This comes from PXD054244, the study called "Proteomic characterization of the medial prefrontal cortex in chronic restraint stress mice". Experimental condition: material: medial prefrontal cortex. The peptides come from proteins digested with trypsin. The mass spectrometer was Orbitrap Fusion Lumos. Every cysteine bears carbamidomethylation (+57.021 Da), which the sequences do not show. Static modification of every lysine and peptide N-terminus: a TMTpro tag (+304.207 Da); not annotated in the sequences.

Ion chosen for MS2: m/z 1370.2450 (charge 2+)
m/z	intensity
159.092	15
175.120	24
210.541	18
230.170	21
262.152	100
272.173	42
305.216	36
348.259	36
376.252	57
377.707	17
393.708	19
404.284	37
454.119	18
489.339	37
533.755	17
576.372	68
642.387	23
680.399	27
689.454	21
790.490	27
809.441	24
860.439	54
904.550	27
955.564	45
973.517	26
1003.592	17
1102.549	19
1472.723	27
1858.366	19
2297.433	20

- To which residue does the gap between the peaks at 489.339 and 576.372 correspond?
  Difference 87.033, in line with serine (S) (residue mass 87.032).

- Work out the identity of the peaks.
  175.12 [y1 +R]; 272.17 [y2 +P]; 642.39 [y6]; 955.56 [y9 +LAE]; 376.25 [b1 +A]; 489.34 [b2 +L]; 576.37 [b3 +S]; 689.45 [b4 +I]; 790.49 [b5 +T]; 904.55 [b6 +N]; 860.44 [y15-NH3++]; 348.26 [a1]; 305.22 [tag ion]

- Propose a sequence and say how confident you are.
  ALSITNVLFYNEDLAEVASLPR, probable, 90%

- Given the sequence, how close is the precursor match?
  Error in ppm: -2.2 (calculated m/z 1370.2480).